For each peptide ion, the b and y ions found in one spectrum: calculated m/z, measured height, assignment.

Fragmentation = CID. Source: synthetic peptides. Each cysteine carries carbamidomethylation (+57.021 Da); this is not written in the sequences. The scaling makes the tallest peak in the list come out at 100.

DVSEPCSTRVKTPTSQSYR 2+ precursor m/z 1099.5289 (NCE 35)
640.305 = 1% = y5
712.386 = 2% = y12 2+
755.902 = 2% = y13 2+
838.405 = 13% = y7
876.340 = 15% = b8
884.444 = 76% = y15 2+
939.453 = 7% = y8
948.965 = 2% = y16 2+
992.481 = 5% = y17 2+
1012.473 = 2% = b18 2+
1032.442 = 5% = b9
1042.016 = 100% = y18 2+
1067.548 = 8% = y9
1131.510 = 1% = b10
1166.616 = 6% = y10
1259.605 = 4% = b11
1360.653 = 2% = b12

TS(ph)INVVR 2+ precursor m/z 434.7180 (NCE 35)
175.119 = 59% = y1
244.153 = 3% = y4 2+
269.053 = 27% = b2
274.187 = 73% = y2
300.695 = 12% = y5 2+
373.256 = 28% = y3
382.137 = 8% = b3
384.194 = 6% = y6 2+
487.299 = 100% = y4
496.180 = 12% = b4
595.249 = 17% = b5
600.383 = 69% = y5
694.317 = 2% = b6
767.381 = 7% = y6

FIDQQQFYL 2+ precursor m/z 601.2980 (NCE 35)
261.160 = 3% = b2
295.165 = 40% = y2
376.187 = 3% = b3
442.234 = 34% = y3
504.245 = 16% = b4
570.292 = 36% = y4
632.304 = 24% = b5
698.351 = 10% = y5
760.362 = 53% = b6
826.409 = 3% = y6
907.431 = 100% = b7
941.436 = 7% = y7
1054.520 = 2% = y8
1070.494 = 52% = b8

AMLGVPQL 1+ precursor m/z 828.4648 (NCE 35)
357.213 = 100% = y3
456.282 = 1% = y4
472.259 = 8% = b5
513.303 = 2% = y5
626.387 = 6% = y6
697.370 = 8% = b7

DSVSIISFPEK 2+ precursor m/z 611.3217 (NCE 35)
203.066 = 2% = b2
276.155 = 1% = y2
302.135 = 6% = b3
373.208 = 58% = y3
389.167 = 7% = b4
417.242 = 2% = y7 2+
502.251 = 17% = b5
510.292 = 9% = y9 2+
520.277 = 82% = y4
553.808 = 4% = y10 2+
615.335 = 2% = b6
702.367 = 47% = b7
720.393 = 100% = y6
833.477 = 21% = y7
849.435 = 10% = b8
920.509 = 52% = y8
946.488 = 1% = b9
1019.577 = 6% = y9
1075.531 = 5% = b10

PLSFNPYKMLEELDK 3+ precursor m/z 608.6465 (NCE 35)
211.144 = 4% = b2
262.140 = 1% = y2
298.176 = 2% = b3
375.224 = 3% = y3
439.220 = 2% = y7 2+
503.268 = 2% = y8 2+
504.266 = 6% = y4
539.773 = 2% = b9 2+
559.287 = 5% = b5
596.315 = 2% = b10 2+
633.309 = 10% = y5
660.836 = 1% = b11 2+
690.347 = 4% = y11 2+
725.358 = 2% = b12 2+
746.393 = 6% = y6
763.882 = 5% = y12 2+
781.900 = 2% = b13 2+
807.398 = 100% = y13 2+
819.404 = 3% = b7
839.413 = 4% = b14 2+
863.940 = 27% = y14 2+
877.434 = 12% = y7
947.499 = 2% = b8
1005.529 = 4% = y8
1265.645 = 1% = y10

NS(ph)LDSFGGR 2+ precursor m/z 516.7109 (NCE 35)
175.119 = 5% = y1
232.140 = 9% = y2
262.135 = 5% = y5 2+
282.049 = 20% = b2
289.162 = 44% = y3
376.190 = 3% = y7 2+
395.133 = 10% = b3
436.230 = 37% = y4
459.689 = 32% = y8 2+
510.160 = 15% = b4
523.262 = 52% = y5
597.192 = 10% = b5
638.289 = 100% = y6
744.260 = 3% = b6
751.373 = 36% = y7
801.281 = 2% = b7
858.303 = 1% = b8
918.372 = 9% = y8

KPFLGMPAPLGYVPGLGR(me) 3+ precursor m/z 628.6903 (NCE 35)
246.156 = 1% = y2
257.161 = 9% = y5 2+
306.695 = 1% = y6 2+
416.262 = 4% = y4
470.260 = 5% = b9 2+
486.307 = 3% = b4
513.314 = 96% = y5
521.806 = 26% = y10 2+
526.802 = 10% = b10 2+
543.329 = 3% = b5
555.312 = 10% = b11 2+
605.851 = 5% = y12 2+
612.383 = 9% = y6
636.844 = 7% = b12 2+
674.369 = 11% = b6
686.378 = 100% = b13 2+
699.882 = 2% = y14 2+
734.905 = 1% = b14 2+
775.446 = 8% = y7
819.957 = 2% = b16 2+
829.958 = 2% = y16 2+
832.468 = 12% = y8
842.459 = 11% = b8
878.484 = 2% = y17 2+
945.552 = 1% = y9
1042.604 = 1% = y10
1052.596 = 1% = b10
1109.618 = 1% = b11
1272.681 = 1% = b12
1371.749 = 3% = b13

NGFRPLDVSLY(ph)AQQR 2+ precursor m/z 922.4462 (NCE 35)
303.178 = 2% = y2
319.140 = 2% = b3
431.236 = 4% = y3
475.241 = 21% = b4
502.273 = 6% = y4
522.747 = 1% = y8 2+
550.298 = 1% = b10 2+
580.261 = 2% = y9 2+
671.813 = 3% = b11 2+
685.378 = 10% = b6
707.332 = 2% = b12 2+
745.303 = 9% = y5
763.380 = 8% = y12 2+
771.361 = 2% = b13 2+
800.405 = 100% = b7
835.390 = 2% = b14 2+
836.914 = 24% = y13 2+
858.387 = 15% = y6
865.425 = 28% = y14 2+
899.473 = 25% = b8
945.419 = 21% = y7
986.505 = 3% = b9
1044.487 = 97% = y8
1099.589 = 9% = b10
1159.514 = 12% = y9
1272.598 = 5% = y10
1342.619 = 5% = b11
1369.651 = 42% = y11
1413.656 = 4% = b12
1525.752 = 1% = y12
1541.715 = 3% = b13
1669.773 = 5% = b14

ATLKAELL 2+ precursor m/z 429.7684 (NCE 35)
132.102 = 15% = y1
173.092 = 14% = b2
245.186 = 12% = y2
343.726 = 4% = y6 2+
364.221 = 7% = b7 2+
374.229 = 2% = y3
394.250 = 4% = y7 2+
414.271 = 4% = b4
445.266 = 2% = y4
485.308 = 3% = b5
573.361 = 12% = y5
614.351 = 22% = b6
686.445 = 45% = y6
727.435 = 100% = b7